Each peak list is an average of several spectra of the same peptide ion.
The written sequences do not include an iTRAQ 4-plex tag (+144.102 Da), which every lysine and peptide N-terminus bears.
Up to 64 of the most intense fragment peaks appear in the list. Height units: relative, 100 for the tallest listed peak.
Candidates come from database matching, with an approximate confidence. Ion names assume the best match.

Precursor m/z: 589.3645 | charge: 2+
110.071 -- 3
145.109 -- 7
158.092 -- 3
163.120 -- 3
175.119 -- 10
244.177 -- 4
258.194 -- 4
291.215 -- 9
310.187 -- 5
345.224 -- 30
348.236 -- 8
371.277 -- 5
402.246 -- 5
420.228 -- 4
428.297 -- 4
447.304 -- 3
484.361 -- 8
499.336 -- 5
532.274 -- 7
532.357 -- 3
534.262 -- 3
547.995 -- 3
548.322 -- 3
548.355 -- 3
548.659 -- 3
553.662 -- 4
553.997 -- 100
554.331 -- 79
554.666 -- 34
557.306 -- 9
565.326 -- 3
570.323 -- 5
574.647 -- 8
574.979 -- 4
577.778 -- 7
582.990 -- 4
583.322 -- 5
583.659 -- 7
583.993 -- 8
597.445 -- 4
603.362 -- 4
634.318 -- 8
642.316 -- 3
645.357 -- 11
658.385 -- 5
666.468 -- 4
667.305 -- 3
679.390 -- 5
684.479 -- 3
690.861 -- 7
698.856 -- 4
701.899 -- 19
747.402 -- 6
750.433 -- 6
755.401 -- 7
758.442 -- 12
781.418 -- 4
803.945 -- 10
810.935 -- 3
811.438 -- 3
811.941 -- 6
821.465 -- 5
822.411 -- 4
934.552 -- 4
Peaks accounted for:
291.215: y1
348.236: y2
447.304: y3
548.355: y4
679.390: y5
750.433: y6
821.465: y7
934.552: y8
244.177: b1
428.297: b3
499.336: b4
145.109: whole tag
Candidate: VIAAMTVGK (confidence 90%)
Modified residues: only the fixed ones; Intensity explained: 11%; Bonds covered: 8 of 8; Order not fixed by the main ion series: none

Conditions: Sample origin: Plasmodium falciparum. These are HCD spectra.